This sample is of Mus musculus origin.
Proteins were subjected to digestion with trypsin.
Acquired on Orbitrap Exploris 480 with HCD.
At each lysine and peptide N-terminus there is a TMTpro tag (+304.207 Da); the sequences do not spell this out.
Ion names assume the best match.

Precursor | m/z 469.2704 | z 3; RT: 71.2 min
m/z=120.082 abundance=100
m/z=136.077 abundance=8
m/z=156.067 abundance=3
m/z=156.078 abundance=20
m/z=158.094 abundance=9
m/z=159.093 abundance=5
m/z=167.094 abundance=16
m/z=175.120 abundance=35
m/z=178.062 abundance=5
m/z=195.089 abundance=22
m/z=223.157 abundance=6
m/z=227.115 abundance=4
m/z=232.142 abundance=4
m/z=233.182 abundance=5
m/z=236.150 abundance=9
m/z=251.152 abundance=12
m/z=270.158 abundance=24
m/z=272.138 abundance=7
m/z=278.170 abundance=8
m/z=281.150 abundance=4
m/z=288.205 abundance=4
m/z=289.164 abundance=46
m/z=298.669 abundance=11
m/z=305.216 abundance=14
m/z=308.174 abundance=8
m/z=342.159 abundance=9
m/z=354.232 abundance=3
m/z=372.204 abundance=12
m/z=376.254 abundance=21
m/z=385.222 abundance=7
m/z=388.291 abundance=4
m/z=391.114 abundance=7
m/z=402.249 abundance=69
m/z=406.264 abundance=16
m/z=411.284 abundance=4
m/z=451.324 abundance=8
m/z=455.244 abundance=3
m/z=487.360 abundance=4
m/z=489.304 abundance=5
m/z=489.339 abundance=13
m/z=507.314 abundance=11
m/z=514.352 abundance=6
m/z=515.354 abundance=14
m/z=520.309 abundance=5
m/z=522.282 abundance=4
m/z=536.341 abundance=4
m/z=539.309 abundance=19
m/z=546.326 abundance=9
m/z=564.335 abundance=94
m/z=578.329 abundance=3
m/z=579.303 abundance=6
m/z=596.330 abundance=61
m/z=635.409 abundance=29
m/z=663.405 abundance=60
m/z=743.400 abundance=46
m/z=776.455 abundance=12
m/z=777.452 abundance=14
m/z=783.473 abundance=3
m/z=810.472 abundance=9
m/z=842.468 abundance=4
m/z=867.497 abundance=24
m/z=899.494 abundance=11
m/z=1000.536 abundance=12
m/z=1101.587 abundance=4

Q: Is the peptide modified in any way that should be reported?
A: No reportable modification.

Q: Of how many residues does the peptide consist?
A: 11 residues long.

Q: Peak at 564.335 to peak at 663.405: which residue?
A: The step is 99.070; valine (V) has residue mass 99.068 and matches it.

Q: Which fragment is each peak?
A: 120.082 [immonium F] | 158.094 [y1-NH3] | 167.094 [internal-GH-CO] | 175.120 [y1] | 195.089 [internal-GH] | 223.157 [internal-HL-CO] | 232.142 [y2] | 251.152 [internal-HL] | 270.158 [y5²⁺] | 272.138 [y3-NH3] | 289.164 [y3] | 298.669 [y6²⁺] | 305.216 [intact tag] | 308.174 [internal-GHL] | 342.159 [internal-FGH] | 372.204 [y7²⁺] | 385.222 [y4-NH3] | 402.249 [y4] | 406.264 [b1] | 455.244 [internal-FGHL] | 489.304 [b2-H2O] | 507.314 [b2] | 522.282 [y5-NH3] | 536.341 [a3] | 539.309 [y5] | 546.326 [b3-H2O] | 564.335 [b3] | 579.303 [y6-NH3] | 596.330 [y6] | 635.409 [a4] | 663.405 [b4] | 743.400 [y7] | 810.472 [b5] | 842.468 [y8] | 867.497 [b6] | 899.494 [y9] | 1000.536 [y10]

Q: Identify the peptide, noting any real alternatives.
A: TTGVFGHLGGR
P(correct): 99%